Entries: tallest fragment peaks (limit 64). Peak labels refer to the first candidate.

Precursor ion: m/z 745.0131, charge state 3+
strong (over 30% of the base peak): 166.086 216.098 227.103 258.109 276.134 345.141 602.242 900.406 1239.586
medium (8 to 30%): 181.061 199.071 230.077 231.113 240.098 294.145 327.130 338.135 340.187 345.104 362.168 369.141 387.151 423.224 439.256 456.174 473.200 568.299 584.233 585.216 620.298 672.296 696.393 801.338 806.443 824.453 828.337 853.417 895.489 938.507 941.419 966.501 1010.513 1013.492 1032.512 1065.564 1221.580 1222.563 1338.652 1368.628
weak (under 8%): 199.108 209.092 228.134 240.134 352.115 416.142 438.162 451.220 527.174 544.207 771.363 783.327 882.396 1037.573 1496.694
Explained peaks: 166.086 = y1 +F; 294.145 = y2 +Q; 216.098 = b2 +SQ; 345.141 = b3 +E; 473.200 = b4 +Q; 602.242 = b5 +E; 828.337 = b7 +PE; 941.419 = b8 +I; 276.134 = y2-H2O; 199.071 = b2-NH3; 327.130 = b3-H2O; 456.174 = b4-NH3; 584.233 = b5-H2O; 585.216 = b5-NH3; 340.187 = PEI internal; 345.104 = DND internal; 369.141 = EQE-H2O internal; 387.151 = EQE internal; 416.142 = ADND internal; 439.256 = PEIV internal; 568.299 = PEIVE internal; 696.393 = PEIVEK internal
Ranked matches:
1. SQEQEPEIVEKQADNDVQF (confidence 99%)
Mods: none
Molecular formula: C94H145N25O38
Error: -0.3 ppm
Matched intensity: 47%
Backbone bonds with an ion: 8 of 18
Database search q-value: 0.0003
Source protein: Synaptonemal complex protein 4 (syp-4, Q9N5K3)
Organism: Caenorhabditis elegans
Precursor neutral mass: 2232.017 Da
Stretches of unproven order: S1-Q2, P6-E7, V9-V17

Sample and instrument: The sample material stems from Caenorhabditis elegans. Conditions of this sample: strain: syp-4::ha(ie29); gfp::cosa-1(meIs8); genotype: HA-tagged SYP-4, GFP-tagged COSA-1; material: meiotic nuclei from germline; time: young adult (48 hours after L1); medium: peptone-enriched nematode growth medium with E. coli OP50; treatment: bait: anti-HA antibody (SYP-4::HA); extract: anti-HA immunoprecipitation, in-gel digestion. The protein sample was treated with chymotrypsin for digestion.